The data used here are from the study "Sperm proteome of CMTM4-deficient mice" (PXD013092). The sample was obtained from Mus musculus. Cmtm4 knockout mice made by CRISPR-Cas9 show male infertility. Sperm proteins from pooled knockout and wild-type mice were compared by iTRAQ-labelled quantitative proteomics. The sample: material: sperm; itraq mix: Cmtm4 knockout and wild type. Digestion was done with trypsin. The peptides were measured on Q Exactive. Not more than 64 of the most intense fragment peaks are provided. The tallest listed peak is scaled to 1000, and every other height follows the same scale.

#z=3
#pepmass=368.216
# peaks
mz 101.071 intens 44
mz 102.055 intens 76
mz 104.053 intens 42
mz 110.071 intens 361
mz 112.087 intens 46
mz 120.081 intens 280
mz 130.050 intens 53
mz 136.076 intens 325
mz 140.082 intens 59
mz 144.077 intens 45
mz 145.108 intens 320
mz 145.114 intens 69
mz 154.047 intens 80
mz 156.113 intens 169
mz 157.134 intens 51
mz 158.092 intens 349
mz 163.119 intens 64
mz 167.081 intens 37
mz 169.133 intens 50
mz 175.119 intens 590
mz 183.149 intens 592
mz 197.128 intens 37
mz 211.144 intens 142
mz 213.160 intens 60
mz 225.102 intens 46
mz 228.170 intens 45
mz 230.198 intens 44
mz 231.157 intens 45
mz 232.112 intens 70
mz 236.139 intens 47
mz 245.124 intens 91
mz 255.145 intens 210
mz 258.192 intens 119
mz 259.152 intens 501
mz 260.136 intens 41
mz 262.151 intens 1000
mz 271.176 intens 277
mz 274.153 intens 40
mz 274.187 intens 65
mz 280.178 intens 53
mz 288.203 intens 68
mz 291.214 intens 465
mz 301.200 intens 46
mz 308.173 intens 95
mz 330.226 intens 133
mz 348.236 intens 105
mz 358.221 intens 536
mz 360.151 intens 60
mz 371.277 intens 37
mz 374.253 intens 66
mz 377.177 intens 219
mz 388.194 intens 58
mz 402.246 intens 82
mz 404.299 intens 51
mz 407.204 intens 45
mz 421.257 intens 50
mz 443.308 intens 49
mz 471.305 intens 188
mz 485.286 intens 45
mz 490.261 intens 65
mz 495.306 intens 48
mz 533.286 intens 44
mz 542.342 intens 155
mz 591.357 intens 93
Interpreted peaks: {"R-NH3 immonium": 112.087, "cleaved tag": 145.108, "y1-NH3": 158.092, "y1": 175.119, "internal-VI": 213.160, "a1": 231.157, "y2-NH3": 245.124, "b1": 259.152, "y2": 262.151, "a2": 330.226, "b2": 358.221, "y3-NH3": 360.151, "y3": 377.177, "a3": 443.308, "b3": 471.305, "y4": 490.261, "b4": 542.342}
Peptide: (itraq4)-NVIAALN(deam)SR [high]
Modifications: an iTRAQ 4-plex tag on the N-terminus and deamidation on N7
Calculated mass: 1101.6264 Da
Explained intensity: 47%
Bond coverage: 8 of 8
Protein's organism: Mus musculus
Neutral mass: 1101.626 Da
Order not fixed by the main ion series: none